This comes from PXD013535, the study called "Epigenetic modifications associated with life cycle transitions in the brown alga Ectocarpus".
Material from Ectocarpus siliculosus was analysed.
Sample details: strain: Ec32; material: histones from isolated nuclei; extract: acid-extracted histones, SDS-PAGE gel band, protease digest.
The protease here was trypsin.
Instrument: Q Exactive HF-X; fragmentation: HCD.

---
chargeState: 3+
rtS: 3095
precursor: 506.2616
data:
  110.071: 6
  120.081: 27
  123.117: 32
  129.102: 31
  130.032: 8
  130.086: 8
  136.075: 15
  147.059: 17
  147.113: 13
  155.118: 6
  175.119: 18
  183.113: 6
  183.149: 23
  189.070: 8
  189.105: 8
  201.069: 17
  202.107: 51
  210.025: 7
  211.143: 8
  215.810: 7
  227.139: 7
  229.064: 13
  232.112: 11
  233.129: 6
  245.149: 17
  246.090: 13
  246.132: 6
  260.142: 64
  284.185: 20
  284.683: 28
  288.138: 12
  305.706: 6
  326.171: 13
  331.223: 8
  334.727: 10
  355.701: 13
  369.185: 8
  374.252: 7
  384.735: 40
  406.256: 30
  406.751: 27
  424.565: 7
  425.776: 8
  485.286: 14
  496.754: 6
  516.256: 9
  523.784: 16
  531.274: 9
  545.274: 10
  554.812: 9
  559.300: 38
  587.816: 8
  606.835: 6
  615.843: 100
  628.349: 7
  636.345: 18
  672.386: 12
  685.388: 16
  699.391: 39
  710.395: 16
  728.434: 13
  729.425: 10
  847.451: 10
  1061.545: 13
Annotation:
y1 +K 147.113
y8 847.451
y10 +DV 1061.545
y10++ 531.274
y11++ +L 587.816
y12++ +P 636.345
y12+++ 424.565
b2 +MN 246.090
y1-H2O 129.102
y1-NH3 130.086
b2-NH3 229.064
Best candidate: MNPLDVDSAKDLAK
Confidence: high
Theoretical neutral mass: 1515.7603 Da; Error: +1.8 ppm; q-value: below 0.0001; Neutral mass: 1515.763 Da; Residues whose order the peaks leave open: M1-N2, D5-V6, D7-A13